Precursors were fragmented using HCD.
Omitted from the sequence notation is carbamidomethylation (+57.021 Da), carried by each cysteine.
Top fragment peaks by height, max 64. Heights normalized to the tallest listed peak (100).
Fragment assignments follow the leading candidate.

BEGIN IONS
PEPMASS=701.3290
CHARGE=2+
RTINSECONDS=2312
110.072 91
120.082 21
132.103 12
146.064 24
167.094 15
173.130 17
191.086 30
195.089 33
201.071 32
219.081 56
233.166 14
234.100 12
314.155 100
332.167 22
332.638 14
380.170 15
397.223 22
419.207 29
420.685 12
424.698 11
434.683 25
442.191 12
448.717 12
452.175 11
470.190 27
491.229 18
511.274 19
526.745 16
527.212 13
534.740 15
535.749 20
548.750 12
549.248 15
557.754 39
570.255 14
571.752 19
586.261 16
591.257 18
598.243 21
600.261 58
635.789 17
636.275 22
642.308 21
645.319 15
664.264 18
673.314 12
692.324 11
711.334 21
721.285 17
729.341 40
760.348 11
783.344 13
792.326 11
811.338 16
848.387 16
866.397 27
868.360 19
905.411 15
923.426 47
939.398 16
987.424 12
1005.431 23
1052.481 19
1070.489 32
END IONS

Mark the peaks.
ion	m/z
Imm-H	110.072
Imm-F	120.082
y1	132.103
internal GH-CO	167.094
a2	191.086
internal GH	195.089
b2-H2O	201.071
b2	219.081
b3-H2O	314.155
b3	332.167
y4	397.223
y9-H2O^2	424.698
y11-H2O^2	526.745
y11^2	535.749
b11^2	571.752
b12-H2O^2	591.257
b12^2	600.261
y7	642.308
a6	645.319
b6	673.314
parent-H2O^2	692.324
y8-H2O	711.334
y8	729.341
b7	760.348
y9-H2O	848.387
y9	866.397
y10-H2O	905.411
y10	923.426
b10-H2O	987.424
b10	1005.431
y11-H2O	1052.481
y11	1070.489

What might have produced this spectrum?
MSIFGHSMGGHGAL
Match probability: 99%

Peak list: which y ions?
y1, y4, y7, y8, y9, y10 and y11.

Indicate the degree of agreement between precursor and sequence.
The calculated m/z is 701.3237, so the error is +7.5 ppm.